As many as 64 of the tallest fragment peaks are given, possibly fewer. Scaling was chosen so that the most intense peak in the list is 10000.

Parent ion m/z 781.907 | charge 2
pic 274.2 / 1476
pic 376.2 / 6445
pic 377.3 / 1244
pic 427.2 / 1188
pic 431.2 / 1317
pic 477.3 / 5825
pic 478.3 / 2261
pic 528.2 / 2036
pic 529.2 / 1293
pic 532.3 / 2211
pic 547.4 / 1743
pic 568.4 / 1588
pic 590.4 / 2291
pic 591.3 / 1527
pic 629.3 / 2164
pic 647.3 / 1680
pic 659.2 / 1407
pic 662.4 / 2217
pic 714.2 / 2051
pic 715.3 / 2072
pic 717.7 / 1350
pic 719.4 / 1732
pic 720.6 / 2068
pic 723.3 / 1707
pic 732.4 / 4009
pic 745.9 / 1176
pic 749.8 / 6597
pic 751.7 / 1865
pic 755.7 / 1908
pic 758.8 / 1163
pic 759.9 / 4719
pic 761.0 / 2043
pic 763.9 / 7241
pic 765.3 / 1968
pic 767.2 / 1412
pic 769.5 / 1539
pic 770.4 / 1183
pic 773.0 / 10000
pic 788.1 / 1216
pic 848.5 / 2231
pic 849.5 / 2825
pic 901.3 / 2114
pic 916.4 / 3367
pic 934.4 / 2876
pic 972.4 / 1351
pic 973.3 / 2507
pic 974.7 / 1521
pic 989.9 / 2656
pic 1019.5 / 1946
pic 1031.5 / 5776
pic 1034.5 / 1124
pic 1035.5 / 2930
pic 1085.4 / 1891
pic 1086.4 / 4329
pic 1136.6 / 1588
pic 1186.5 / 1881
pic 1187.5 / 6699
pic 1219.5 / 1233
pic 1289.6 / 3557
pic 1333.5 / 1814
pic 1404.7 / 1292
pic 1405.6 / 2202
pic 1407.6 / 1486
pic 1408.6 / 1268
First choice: [TMT6plex]-NSTPSAELMEVR, 99%
Chemical formula: C62[13C]4H112N17[15N]O23S
Theoretical neutral mass: 1561.7973 Da
Backbone bonds with an ion: 6 of 11
Labelled peaks:
pic 274.2 / 1476 y2
pic 376.2 / 6445 ?
pic 377.3 / 1244 ?
pic 427.2 / 1188 ?
pic 431.2 / 1317 b2
pic 477.3 / 5825 ?
pic 478.3 / 2261 ?
pic 528.2 / 2036 ?
pic 529.2 / 1293 ?
pic 532.3 / 2211 b3
pic 547.4 / 1743 ?
pic 568.4 / 1588 ?
pic 590.4 / 2291 ?
pic 591.3 / 1527 ?
pic 629.3 / 2164 b4
pic 647.3 / 1680 y5
pic 659.2 / 1407 ?
pic 662.4 / 2217 ?
pic 714.2 / 2051 ?
pic 715.3 / 2072 ?
pic 717.7 / 1350 ?
pic 719.4 / 1732 ?
pic 720.6 / 2068 ?
pic 723.3 / 1707 ?
pic 732.4 / 4009 ?
pic 745.9 / 1176 ?
pic 749.8 / 6597 ?
pic 751.7 / 1865 ?
pic 755.7 / 1908 ?
pic 758.8 / 1163 ?
pic 759.9 / 4719 ?
pic 761.0 / 2043 ?
pic 763.9 / 7241 ?
pic 765.3 / 1968 ?
pic 767.2 / 1412 ?
pic 769.5 / 1539 b6-H2O
pic 770.4 / 1183 ?
pic 773.0 / 10000 parent-H2O^2
pic 788.1 / 1216 ?
pic 848.5 / 2231 ?
pic 849.5 / 2825 ?
pic 901.3 / 2114 ?
pic 916.4 / 3367 b7
pic 934.4 / 2876 y8
pic 972.4 / 1351 ?
pic 973.3 / 2507 ?
pic 974.7 / 1521 ?
pic 989.9 / 2656 ?
pic 1019.5 / 1946 ?
pic 1031.5 / 5776 y9
pic 1034.5 / 1124 ?
pic 1035.5 / 2930 ?
pic 1085.4 / 1891 ?
pic 1086.4 / 4329 ?
pic 1136.6 / 1588 ?
pic 1186.5 / 1881 ?
pic 1187.5 / 6699 ?
pic 1219.5 / 1233 y11
pic 1289.6 / 3557 b10
pic 1333.5 / 1814 ?
pic 1404.7 / 1292 ?
pic 1405.6 / 2202 ?
pic 1407.6 / 1486 ?
pic 1408.6 / 1268 ?

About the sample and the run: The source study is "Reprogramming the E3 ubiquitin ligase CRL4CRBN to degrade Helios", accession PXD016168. The sample was prepared from Homo sapiens. Conditions of this sample: run type: fraction series; strain: Jurkat; material: cells; health: T-cell acute lymphoblastic leukemia cell line; time: 4 hours; tmt channels: vehicle (DMSO) x3, ALV1 1 µM, ALV2 1 µM; fraction: 1. The digest was prepared with trypsin. Fragmentation was carried out by CID, with Orbitrap Fusion Lumos as the instrument. Low-resolution MS/MS; allow 0.5 m/z on fragment masses.